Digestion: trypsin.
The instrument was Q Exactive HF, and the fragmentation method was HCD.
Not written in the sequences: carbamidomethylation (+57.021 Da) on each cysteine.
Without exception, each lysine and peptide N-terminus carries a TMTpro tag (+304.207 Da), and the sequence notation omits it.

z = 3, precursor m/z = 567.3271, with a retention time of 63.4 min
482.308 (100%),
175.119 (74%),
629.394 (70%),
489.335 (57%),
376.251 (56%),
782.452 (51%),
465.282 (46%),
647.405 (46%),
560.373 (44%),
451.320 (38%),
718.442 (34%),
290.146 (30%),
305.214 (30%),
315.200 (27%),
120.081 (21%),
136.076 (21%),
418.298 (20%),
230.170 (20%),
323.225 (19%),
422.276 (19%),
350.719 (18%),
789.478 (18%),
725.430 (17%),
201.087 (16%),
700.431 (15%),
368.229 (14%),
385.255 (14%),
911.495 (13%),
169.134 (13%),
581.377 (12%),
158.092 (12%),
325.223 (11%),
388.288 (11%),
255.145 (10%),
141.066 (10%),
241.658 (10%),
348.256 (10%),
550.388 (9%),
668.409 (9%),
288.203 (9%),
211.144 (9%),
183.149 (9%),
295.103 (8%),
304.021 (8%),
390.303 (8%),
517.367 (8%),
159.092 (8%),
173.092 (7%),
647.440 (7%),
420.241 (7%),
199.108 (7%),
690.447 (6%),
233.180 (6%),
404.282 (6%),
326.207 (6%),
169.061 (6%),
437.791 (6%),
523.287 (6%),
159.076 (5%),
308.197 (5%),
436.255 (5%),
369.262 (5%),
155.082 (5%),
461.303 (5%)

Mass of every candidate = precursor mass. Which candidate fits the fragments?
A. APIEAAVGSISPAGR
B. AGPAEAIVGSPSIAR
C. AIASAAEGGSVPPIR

Answer: C

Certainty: secure
Marked peaks:
internal AS-H2O	141.066
y(1)-NH3	158.092
internal AS	159.076
internal AE-CO	173.092
y(1)	175.119
internal PI-CO	183.149
internal AE	201.087
internal PI	211.144
y(4) 2+	241.658
y(2)	288.203
cleaved tag	305.214
internal PPI	308.197
a(1)	348.256
y(3)-NH3	368.229
b(1)	376.251
y(3)	385.255
y(4)-NH3	465.282
y(4)	482.308
b(2)	489.335
b(3)	560.373
y(5)	581.377
b(4)-H2O	629.394
b(4)	647.405
y(6)	668.409
a(5)	690.447
b(5)-H2O	700.431
b(5)	718.442
y(7)	725.430
y(8)	782.452
b(6)	789.478
y(9)	911.495